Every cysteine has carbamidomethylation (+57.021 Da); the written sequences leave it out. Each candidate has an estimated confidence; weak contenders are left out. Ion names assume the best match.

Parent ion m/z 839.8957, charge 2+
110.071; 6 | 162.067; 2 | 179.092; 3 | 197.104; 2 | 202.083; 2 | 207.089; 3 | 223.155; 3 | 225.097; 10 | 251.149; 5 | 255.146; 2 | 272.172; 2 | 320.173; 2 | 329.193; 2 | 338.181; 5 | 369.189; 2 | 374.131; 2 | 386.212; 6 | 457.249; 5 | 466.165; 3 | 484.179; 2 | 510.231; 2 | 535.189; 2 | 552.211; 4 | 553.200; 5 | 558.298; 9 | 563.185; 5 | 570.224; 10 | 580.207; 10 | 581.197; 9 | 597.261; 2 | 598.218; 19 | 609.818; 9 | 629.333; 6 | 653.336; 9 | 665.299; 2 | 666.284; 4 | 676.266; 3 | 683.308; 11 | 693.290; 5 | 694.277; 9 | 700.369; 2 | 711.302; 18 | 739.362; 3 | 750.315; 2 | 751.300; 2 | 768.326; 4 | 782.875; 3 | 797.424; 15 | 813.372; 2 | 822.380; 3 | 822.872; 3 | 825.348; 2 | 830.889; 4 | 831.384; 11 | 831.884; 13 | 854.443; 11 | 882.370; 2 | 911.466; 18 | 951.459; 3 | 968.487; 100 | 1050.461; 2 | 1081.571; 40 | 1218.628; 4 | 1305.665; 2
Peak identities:
272.17,y2 +PR
329.19,y3 +G
386.21,y4 +G
457.25,y5 +A
558.30,y6 +T
629.33,y7 +A
700.37,y8 +A
797.42,y9 +P
854.44,y10 +G
911.47,y11 +G
968.49,y12 +G
1081.57,y13 +L
1218.63,y14 +H
609.82,y14++
1305.67,y15 +S
653.34,y15++
739.36,y17++ +GD
782.88,y18++ +S
202.08,b2 +NS
374.13,b4 +GD
598.22,b6 +SH
711.30,b7 +L
768.33,b8 +G
825.35,b9 +G
882.37,b10 +G
1050.46,b12 +PA
255.15,y2-NH3
369.19,y4-NH3
951.46,y12-NH3
580.21,b6-H2O
581.20,b6-NH3
693.29,b7-H2O
694.28,b7-NH3
750.32,b8-H2O
751.30,b8-NH3
570.22,a6
683.31,a7
830.89,parent-H2O++
831.38,parent-NH3++
197.10,int SH-CO
207.09,int SH-H2O
223.16,int HL-CO
225.10,int SH
251.15,int HL
320.17,int SHL-H2O
338.18,int SHL
110.07,H immonium
831.88,parent-NH3++ M+1
Suggested sequence: NSGDSHLGGGPAATAGGPR
Probability correct: 0.99
Mass error: -3.0 ppm; Explained intensity: 90%; Source protein: Sex comb on midleg-like protein 4 (SCML4, Q8N228); Protein positions: 273-291; Measured neutral mass: 1677.777 Da; Residues the ladder does not order: G3-D4, P18-R19

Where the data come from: Sample from Homo sapiens. These are HCD spectra.